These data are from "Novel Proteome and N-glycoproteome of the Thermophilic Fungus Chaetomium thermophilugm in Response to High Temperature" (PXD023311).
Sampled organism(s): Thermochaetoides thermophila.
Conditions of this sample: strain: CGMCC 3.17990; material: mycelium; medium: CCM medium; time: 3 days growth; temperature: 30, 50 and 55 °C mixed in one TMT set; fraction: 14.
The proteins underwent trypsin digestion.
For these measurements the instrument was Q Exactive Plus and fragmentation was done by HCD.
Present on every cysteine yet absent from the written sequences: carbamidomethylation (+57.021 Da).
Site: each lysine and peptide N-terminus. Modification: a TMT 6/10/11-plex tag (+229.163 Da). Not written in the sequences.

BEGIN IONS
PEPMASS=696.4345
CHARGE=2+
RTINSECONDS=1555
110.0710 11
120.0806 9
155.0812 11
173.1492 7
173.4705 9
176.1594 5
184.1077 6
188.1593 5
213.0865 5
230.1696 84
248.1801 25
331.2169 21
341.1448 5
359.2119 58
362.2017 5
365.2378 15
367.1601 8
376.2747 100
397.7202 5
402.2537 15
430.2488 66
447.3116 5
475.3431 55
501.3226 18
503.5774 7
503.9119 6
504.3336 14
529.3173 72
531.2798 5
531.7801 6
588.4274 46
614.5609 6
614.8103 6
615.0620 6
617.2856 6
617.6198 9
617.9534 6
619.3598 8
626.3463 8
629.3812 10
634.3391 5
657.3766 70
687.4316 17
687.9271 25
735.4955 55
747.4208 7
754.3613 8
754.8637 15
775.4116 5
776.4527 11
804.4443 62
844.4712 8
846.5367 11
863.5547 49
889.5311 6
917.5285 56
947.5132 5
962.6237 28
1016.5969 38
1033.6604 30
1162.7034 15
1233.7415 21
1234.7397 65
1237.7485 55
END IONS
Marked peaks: {"imm F": 120.08, "tag ion": 230.17, "a1": 331.22, "b1": 359.21, "y1": 376.27, "a2": 402.25, "b2": 430.25, "y2": 475.34, "a3": 501.32, "b3": 529.32, "y3": 588.43, "a4": 629.38, "b4": 657.38, "prec-H2O++": 687.43, "prec-NH3++": 687.93, "y4": 735.50, "a5": 776.45, "b5": 804.44, "y5": 863.55, "a6": 889.53, "b6": 917.53, "y6": 962.62, "b7": 1016.60, "y7": 1033.66}
Best hit: EAVQFLVK [very high, 99%]
Modified residues: only the fixed ones; Formula: C60[13C]8H112N12[15N]2O16; Theoretical neutral mass: 1390.8590 Da; Matched intensity: 70%; Protein match: dihydrolipoyllysine-residue succinyltransferase (CTHT_0048180, G0SAX9); Protein's organism: Chaetomium thermophilum; Order not shown by the fragments: none